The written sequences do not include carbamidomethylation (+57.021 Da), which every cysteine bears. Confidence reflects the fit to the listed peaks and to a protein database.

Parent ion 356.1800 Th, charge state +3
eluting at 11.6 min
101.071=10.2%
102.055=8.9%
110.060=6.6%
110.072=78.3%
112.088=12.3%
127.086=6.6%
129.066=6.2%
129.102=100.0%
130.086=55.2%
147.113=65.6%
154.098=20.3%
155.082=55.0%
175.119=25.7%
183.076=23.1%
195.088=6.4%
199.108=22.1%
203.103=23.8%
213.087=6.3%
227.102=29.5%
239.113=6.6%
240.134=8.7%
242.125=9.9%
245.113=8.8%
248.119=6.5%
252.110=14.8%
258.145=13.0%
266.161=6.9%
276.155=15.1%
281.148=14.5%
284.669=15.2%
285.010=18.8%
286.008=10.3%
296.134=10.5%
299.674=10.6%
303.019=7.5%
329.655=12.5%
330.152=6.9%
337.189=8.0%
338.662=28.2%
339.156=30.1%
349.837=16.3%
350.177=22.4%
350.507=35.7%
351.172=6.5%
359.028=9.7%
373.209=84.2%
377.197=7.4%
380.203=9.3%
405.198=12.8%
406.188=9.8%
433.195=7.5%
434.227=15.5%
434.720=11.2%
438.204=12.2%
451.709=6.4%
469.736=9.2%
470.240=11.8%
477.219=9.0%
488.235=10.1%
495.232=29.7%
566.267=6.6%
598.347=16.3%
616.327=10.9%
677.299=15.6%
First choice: QAGGHKDPEK - 99%
Calculated monoisotopic mass: 1065.5203 Da; Mass error: -2.0 ppm; Bonds covered: 7 of 9; Protein match: Tubulin-specific chaperone E (TBCE, Q15813); Taxon: Homo sapiens; Precursor neutral mass: 1065.518 Da; Stretches of unproven order: A2-G4
Fragment assignments:
101.07  a1
102.06  immonium E
110.07  immonium H
129.07  internal-AG
129.10  y1-H2O
130.09  y1-NH3
147.11  y1
183.08  b2-NH3
195.09  internal-GH
199.11  internal-PE-CO
213.09  internal-DP
227.10  internal-PE
239.11  b3-H2O
252.11  internal-GGH
258.15  y2-H2O
266.16  internal-HK
276.16  y2
281.15  b6-H2O++
296.13  b4-H2O
338.66  b7-H2O++
339.16  b7-NH3++
350.18  precursor-H2O+++
350.51  precursor-NH3+++
373.21  y3
377.20  y6++
380.20  internal-GGHK
433.20  b5-H2O
451.71  b9-H2O++
469.74  y9++
488.24  y4
616.33  y5
677.30  b7-NH3

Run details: Organism: Homo sapiens. Conditions of this sample: material: cell line; strain: A2780CP70. The peptides come from proteins digested with trypsin. Fragmentation | HCD.